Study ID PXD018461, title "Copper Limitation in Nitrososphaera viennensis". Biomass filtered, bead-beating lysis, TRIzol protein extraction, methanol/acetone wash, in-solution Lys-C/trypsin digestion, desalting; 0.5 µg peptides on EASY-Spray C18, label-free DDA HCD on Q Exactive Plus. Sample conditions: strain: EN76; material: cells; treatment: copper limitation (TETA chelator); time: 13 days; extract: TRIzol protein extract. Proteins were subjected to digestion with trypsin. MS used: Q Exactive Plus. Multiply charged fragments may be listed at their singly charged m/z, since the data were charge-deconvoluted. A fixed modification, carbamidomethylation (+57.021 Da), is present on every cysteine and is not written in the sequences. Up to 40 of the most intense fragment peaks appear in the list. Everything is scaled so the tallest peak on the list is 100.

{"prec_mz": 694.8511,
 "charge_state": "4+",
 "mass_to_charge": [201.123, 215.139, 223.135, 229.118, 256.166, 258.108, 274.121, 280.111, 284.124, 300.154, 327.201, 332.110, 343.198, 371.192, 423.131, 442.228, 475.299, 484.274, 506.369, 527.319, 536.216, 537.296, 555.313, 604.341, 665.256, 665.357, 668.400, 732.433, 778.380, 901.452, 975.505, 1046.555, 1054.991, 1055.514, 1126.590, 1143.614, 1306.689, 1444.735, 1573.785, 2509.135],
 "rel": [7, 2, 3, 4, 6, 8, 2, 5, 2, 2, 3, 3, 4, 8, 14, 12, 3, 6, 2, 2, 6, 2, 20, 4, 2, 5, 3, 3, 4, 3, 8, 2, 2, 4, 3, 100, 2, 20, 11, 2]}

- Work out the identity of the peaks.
  475.299 y4
604.341 y5 +E
732.433 y6 +K
1046.555 y9 +ANE
1143.614 y10 +P
665.357 y12²⁺ +SV
1444.735 y13 +D
1573.785 y14 +E
901.452 y16²⁺ +DL
1054.991 y18²⁺ +CF
256.166 b3 +ALA
327.201 b4 +A
442.228 b5 +D
555.313 b6 +I
668.400 b7 +I
975.505 b9 +CF
1126.590 y10-NH3
778.380 y14-H2O²⁺
537.296 b6-H2O
527.319 a6
201.123 int. DI-CO
229.118 int. DI
258.108 int. AAD
274.121 int. IC
300.154 int. ADI
332.110 int. EDS
371.192 int. LAAD
423.131 int. CFD
536.216 int. ICFD

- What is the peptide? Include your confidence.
  #1 ALAADIICFDLEDSVPANEKETARK, secure, 99%

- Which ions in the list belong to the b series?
  b3, b4, b5, b6, b7 and b9.

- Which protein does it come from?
  Putative citrate/ citryl-CoA lyase (citE, A0A060HMJ4), residues 22 to 46.

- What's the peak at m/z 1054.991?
  The ion at m/z 1054.991 is y18²⁺, corresponding to the last 18 residues (CFDLEDSVPANEKETARK), charge 2+.